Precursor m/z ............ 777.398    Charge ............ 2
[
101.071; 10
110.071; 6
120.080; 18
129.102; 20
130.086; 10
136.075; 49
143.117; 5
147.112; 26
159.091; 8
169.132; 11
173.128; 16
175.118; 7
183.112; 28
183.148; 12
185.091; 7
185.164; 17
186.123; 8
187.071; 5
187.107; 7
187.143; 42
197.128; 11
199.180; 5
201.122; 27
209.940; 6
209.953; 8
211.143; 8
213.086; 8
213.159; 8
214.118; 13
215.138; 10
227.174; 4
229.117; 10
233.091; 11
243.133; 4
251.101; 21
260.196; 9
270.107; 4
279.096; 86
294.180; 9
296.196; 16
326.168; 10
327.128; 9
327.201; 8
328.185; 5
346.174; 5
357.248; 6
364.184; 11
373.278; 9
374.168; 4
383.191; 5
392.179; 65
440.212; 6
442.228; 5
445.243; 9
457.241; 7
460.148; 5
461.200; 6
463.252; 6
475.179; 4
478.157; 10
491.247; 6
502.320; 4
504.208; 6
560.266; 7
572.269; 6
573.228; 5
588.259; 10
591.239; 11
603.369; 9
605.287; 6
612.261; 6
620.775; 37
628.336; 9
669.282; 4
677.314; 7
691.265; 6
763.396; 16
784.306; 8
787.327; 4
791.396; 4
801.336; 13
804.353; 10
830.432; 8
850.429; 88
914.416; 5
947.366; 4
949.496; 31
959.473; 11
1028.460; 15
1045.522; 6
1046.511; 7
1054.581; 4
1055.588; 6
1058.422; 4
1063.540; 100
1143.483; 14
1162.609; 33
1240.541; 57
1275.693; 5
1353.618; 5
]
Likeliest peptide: YDLVNVSC[+57.0215]TELIK
Est. probability: 99%
Modifications: carbamidomethylation on C8
Chemical formula: C68H112N16O23S
Calculated mass: 1552.7807 Da
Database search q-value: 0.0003
Order taken from the database: Y1-D2
Assignments: y1 at 147.112 | y2 at 260.196 | y3 at 373.278 | y4 at 502.320 | y5 at 603.369 | y6 at 763.396 | y7 at 850.429 | y8 at 949.496 | y9 at 1063.540 | y10 at 1162.609 | y11 at 1275.693 | b2 at 279.096 | b3 at 392.179 | b4 at 491.247 | b5 at 605.287 | b7 at 791.396 | y1-H2O at 129.102 | y1-NH3 at 130.086 | y9-H2O at 1045.522 | y9-NH3 at 1046.511 | b3-H2O at 374.168 | b5-NH3 at 588.259 | a2 at 251.101 | a3 at 364.184 | a4 at 463.252 | int(LV-CO) at 185.164 | int(VN-CO) at 186.123 | int(VS) at 187.107 | int(LI-CO) at 199.180 | int(LV) at 213.159 | int(VN) at 214.118 | int(EL-CO) at 215.138 | int(LI) at 227.174 | int(DL) at 229.117 | int(EL) at 243.133 | int(LVN) at 327.201 | int(DLV) at 328.185 | int(DLVN) at 442.228 | int(SC[+57.0215]TE) at 478.157 | int(C[+57.0215]TEL) at 504.208 | imm. Y at 136.075
Further peaks fit a co-eluting peptide: VTLPDNLNDDYFK/2 at m/z 777.38, with b2 at 201.122 | y2 at 294.180 | y3 at 457.241 | y4 at 572.269 | y6 at 801.336 | y7 at 914.416 | y8 at 1028.460 | y9 at 1143.483 | y10 at 1240.541 | y11 at 1353.618

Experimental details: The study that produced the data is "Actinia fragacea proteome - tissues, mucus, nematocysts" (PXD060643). This one is from Actinia fragacea. The sample: extract: SDT buffer protein extract, trypsin digest. Enzyme: trypsin. Data acquired on Q Exactive HF.